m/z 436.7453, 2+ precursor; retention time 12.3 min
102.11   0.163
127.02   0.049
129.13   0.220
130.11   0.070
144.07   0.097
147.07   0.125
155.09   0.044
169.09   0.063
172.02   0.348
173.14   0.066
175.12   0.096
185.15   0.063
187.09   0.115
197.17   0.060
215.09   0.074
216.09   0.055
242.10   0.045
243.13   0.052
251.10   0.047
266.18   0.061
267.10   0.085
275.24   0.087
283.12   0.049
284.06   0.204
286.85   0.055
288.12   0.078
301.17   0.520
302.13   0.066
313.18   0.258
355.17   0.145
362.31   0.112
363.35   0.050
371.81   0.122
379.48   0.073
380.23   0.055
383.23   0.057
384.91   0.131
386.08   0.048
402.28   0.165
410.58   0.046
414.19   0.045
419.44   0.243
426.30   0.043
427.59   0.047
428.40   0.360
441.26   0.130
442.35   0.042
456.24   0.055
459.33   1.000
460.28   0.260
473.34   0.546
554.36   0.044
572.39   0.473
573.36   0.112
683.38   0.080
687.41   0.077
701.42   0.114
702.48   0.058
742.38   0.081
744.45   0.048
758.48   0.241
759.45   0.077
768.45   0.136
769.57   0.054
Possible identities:
1) NGEIPSKK [confident]
Molecular formula: C37H65N11O13
Mass error: -0.3 ppm
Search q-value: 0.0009
Neutral mass: 871.476 Da
Cleavage: one end was not made by the enzyme
Residues the ladder does not order: none
Peak assignments:
y1: 147.07
y2: 275.24
y3: 362.31
y4: 459.33
y5: 572.39
y6: 701.42
y7: 758.48
b2: 172.02
b3: 301.17
b4: 414.19
y1-H2O: 129.13
y4-H2O: 441.26
y5-H2O: 554.36
y6-H2O: 683.38
b2-NH3: 155.09
b3-H2O: 283.12
b3-NH3: 284.06
a2: 144.07
y4 isotope: 460.28
y5 isotope: 573.36
y6 isotope: 702.48
y7 isotope: 759.45

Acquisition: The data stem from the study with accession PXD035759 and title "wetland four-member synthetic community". Conditions of this sample: organism: Ruminiclostridium cellulolyticum + Desulfovibrio vulgaris + Methanospirillum hungatei + Methanosaeta concilii; strain: H10 + Hildenborough + JF-1 + GP6; material: cells (quad-culture cell pellet); medium: modified VM medium with 10 g/L cellulose. enzyme=trypsin. Instrument: LTQ Orbitrap Elite, HCD. Expect fragment mass errors of up to 0.5 m/z.